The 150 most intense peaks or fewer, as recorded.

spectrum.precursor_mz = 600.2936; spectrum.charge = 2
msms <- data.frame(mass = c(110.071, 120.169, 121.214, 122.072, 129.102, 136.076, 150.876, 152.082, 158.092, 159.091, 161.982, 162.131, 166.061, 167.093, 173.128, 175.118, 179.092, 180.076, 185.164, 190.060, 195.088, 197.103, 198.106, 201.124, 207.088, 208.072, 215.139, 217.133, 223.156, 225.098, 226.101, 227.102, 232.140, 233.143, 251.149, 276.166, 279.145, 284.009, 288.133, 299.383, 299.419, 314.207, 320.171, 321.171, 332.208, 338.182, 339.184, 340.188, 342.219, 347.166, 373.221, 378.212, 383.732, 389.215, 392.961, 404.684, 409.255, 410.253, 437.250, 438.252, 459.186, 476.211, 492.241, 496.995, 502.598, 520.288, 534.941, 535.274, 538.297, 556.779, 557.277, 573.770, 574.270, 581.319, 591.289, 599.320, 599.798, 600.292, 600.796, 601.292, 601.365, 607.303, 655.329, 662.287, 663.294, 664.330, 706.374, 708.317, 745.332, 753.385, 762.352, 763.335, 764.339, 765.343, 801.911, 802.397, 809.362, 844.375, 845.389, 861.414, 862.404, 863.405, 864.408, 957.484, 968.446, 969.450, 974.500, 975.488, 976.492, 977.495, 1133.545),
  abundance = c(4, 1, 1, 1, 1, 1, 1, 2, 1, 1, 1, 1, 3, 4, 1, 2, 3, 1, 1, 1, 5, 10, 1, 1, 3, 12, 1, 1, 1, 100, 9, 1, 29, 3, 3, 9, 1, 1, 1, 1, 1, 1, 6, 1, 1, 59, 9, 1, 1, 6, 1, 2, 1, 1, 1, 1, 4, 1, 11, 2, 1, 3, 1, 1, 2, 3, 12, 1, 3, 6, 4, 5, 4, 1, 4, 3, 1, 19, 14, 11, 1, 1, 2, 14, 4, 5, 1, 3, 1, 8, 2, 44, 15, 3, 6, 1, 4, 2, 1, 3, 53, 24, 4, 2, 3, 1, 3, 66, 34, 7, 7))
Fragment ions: 175.118 y1 +R | 232.140 y2 +G | 347.166 y3 +D | 476.211 y4 +Q(+0.98) | 662.287 y5 +W | 763.335 y6 +T | 862.404 y7 +V | 975.488 y8 +L | 556.779 y9²⁺ +H | 225.098 b2 +SH | 338.182 b3 +L | 437.250 b4 +V | 538.297 b5 +T | 968.446 b8 +WQ(+0.98)D | 158.092 y1-NH3 | 459.186 y4-NH3 | 745.332 y6-H2O | 957.484 y8-H2O | 207.088 b2-H2O | 320.171 b3-H2O | 520.288 b5-H2O | 197.103 a2 | 409.255 a4 | 591.289 prec-H2O²⁺ | 600.292 prec²⁺ | 173.128 internal-VT-CO | 201.124 internal-VT | 223.156 internal-HL-CO | 251.149 internal-HL | 288.133 internal-TW | 314.207 internal-LVT | 110.071 immonium H | 159.091 immonium W | 198.106 a2 M+1 | 226.101 b2 M+1 | 227.102 b2 M+2 | 233.143 y2 M+1 | 321.171 b3-H2O M+1 | 339.184 b3 M+1 | 340.188 b3 M+2 | 438.252 b4 M+1 | 557.277 y9²⁺ M+1 | 600.796 prec²⁺ M+1 | 601.292 prec²⁺ M+2 | 663.294 y5 M+1 | 764.339 y6 M+1 | 765.343 y6 M+2 | 863.405 y7 M+1 | 864.408 y7 M+2 | 969.450 b8 M+1 | 976.492 y8 M+1 | 977.495 y8 M+2
Best candidate: SHLVTWQ(+0.98)DGR [99%]
Modified residues: deamidation on Q7
Theoretical neutral mass: 1198.5731 Da
Precursor error: -0.4 ppm
Matched intensity: 82%
Source protein: Sedoheptulokinase (SHPK, Q9UHJ6)
Protein's organism: Homo sapiens

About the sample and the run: Source organism: Homo sapiens. Tandem mass spectra were obtained by HCD.